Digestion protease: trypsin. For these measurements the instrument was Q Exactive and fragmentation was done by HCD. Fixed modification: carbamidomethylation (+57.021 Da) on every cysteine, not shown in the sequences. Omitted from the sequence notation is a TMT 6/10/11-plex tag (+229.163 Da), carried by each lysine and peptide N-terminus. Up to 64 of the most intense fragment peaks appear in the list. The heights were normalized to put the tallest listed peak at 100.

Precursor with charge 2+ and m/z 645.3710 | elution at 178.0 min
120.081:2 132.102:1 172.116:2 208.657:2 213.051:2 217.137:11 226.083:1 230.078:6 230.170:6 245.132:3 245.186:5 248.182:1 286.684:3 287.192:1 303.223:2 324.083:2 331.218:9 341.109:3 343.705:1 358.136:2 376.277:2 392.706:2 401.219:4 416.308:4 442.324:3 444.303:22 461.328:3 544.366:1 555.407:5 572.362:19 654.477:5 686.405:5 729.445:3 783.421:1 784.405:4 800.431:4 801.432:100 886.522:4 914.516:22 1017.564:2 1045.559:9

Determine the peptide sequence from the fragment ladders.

In neutral form, the 2+ precursor at m/z 645.3710 has a mass of 1288.727 Da.

From a start of one proton (1.007), the b ions read from the N-terminal end:
b1 331.218: +330.211 = T with the terminal +229.16
b2 444.303: +113.085 = L/I
b3 572.362: +128.059 = Q
b4 686.405: +114.043 = N
b5 801.432: +115.027 = D
b6 914.516: +113.084 = L/I
b7 1045.559: +131.043 = M
(MH+ - H2O) less the final b ion: 226.17 = maybe L/I + L/I

Putting the steps together: TLQNDLM[gap 226.17]. This is not a full sequence. L stands for leucine or isoleucine, which have the same mass.

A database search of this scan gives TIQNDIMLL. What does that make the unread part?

226.17: LL, 226.168 by calculation
Whole peptide: calculated 1288.726 Da, measured 1288.727.

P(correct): 99%
Peaks accounted for: y1+ 132.102, y2+ 245.186, b1+ 331.218, b2+ 444.303, b3+ 572.362, b4+ 686.405, b5+ 801.432, b6+ 914.516, b7+ 1045.559, b5-H2O+ 783.421, b5-NH3+ 784.405, a1+ 303.223, a2+ 416.308, a3+ 544.366, a6+ 886.522, a7+ 1017.564, int(IM-CO) 217.137, int(ND) 230.078, int(IM) 245.132, int(QND) 358.136, cleaved tag 230.170